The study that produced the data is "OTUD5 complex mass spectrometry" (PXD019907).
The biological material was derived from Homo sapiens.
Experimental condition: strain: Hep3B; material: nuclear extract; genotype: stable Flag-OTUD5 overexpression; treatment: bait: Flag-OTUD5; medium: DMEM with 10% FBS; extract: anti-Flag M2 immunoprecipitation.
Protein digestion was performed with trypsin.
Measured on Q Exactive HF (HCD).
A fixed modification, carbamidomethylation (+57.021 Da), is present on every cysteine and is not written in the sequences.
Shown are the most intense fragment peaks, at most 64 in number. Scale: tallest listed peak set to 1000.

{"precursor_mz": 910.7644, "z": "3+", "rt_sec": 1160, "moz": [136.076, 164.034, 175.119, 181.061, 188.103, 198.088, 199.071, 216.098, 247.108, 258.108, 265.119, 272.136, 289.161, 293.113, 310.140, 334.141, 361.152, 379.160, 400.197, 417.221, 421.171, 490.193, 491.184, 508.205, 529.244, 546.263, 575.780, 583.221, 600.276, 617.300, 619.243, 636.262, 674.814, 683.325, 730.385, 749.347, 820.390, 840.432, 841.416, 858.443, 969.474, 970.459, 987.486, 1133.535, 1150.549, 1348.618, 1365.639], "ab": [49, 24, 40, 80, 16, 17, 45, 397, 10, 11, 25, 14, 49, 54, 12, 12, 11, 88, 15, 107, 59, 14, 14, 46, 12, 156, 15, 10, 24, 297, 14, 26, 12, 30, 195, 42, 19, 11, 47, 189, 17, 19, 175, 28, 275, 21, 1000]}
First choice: unknown
Neutral mass: 2729.271 Da